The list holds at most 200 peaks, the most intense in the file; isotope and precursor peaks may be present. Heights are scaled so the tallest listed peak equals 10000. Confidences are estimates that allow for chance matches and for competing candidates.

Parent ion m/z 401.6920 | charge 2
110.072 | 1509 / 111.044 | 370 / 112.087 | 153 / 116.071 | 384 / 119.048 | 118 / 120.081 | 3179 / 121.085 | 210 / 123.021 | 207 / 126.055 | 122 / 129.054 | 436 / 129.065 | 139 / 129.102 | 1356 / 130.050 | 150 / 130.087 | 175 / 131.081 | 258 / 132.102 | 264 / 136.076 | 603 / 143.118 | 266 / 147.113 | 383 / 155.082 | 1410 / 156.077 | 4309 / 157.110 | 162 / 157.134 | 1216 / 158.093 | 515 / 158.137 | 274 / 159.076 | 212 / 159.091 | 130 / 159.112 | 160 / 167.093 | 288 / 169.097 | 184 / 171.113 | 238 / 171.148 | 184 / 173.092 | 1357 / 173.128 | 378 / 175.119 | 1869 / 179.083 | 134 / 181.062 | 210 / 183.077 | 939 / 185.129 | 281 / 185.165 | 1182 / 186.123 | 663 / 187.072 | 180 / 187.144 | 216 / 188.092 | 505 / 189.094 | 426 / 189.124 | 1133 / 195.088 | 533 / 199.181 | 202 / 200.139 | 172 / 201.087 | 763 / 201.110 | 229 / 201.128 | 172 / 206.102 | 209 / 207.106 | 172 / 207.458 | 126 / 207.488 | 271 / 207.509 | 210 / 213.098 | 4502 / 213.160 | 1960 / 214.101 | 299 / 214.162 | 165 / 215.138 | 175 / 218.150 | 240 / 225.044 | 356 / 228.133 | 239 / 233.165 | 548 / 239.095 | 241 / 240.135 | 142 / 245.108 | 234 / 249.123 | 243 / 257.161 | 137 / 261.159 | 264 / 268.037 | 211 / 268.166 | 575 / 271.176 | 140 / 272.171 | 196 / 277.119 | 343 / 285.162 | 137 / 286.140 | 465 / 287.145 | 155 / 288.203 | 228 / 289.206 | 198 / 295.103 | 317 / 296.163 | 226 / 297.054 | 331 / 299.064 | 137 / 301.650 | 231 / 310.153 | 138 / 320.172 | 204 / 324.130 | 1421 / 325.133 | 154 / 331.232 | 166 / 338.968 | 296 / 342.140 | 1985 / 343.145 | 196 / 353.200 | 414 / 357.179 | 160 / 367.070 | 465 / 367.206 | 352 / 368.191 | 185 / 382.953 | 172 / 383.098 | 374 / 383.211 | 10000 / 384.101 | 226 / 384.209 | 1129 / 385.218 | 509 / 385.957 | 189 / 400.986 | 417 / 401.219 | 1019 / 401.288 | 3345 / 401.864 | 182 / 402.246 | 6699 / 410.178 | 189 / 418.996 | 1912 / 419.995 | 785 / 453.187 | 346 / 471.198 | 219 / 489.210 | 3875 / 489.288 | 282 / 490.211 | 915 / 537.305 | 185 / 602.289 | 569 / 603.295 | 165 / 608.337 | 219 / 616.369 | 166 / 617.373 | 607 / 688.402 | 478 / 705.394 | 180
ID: EAIFEGH
Conf.: 0.98
Modifications: none
Molecular formula: C36H51N9O12
Cleavages seen: 5 of 6
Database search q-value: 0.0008
Neutral mass: 801.369 Da
Order taken from the database: E1-A2
Annotated peaks:
immonium H	110.07
immonium F	120.08
immonium F 13C	121.09
y1	156.08
a2	173.09
b2-H2O	183.08
y2-H2O	195.09
b2	201.09
y2	213.10
y2 13C	214.10
y4^2	245.11
b3-H2O	296.16
y5^2	301.65
y3-H2O	324.13
y3-H2O 13C	325.13
y3	342.14
y3 13C	343.15
y4-H2O	471.20
y4	489.21
y4 13C	490.21
y5	602.29
y5 13C	603.30

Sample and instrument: The enzyme used for digestion was trypsin. Tandem mass spectra were obtained on Q Exactive by means of HCD fragmentation.